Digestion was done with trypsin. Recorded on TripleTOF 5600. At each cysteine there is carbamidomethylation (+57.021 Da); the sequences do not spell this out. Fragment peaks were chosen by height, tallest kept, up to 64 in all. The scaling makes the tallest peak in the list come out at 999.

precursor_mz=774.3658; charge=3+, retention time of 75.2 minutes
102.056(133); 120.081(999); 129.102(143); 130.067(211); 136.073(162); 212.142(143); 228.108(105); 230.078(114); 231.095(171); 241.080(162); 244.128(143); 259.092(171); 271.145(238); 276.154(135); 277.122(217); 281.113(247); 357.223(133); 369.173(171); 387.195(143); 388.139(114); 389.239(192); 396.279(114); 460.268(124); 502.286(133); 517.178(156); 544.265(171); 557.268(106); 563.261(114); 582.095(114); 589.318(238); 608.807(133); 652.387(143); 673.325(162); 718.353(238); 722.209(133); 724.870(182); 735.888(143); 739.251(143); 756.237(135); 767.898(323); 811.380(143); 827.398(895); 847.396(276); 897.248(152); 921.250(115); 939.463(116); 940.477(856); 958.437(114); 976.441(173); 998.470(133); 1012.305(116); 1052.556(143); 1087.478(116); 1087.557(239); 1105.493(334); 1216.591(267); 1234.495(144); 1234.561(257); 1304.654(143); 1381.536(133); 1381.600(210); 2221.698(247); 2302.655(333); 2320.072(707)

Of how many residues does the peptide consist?
19 residues.

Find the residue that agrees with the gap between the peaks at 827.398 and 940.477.
With a residue mass of 113.084, leucine or isoleucine (L/I) matches the gap of 113.079.

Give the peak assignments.
y2 at 276.15; y3 at 389.24; y4 at 460.27; y5 at 589.32; y6 at 718.35; y7 at 847.40; y8 at 976.44; y9 at 1105.49; y11 at 1381.60; b7 at 827.40; b8 at 940.48; b9 at 1087.56; b10 at 1216.59; b10++ at 608.81; b11++ at 673.33; y1-H2O at 129.10; y2-NH3++ at 130.07; y8-H2O at 958.44; y9-H2O at 1087.48; a3 at 357.22; internal ND at 230.08; internal EE-CO at 231.10; internal EE-H2O at 241.08; internal EE at 259.09; internal EEEE at 517.18; imm(F) at 120.08

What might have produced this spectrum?
DRLVNNDLFEEEEEEALEK
Confidence in the match: near certain
Other possibilities: none close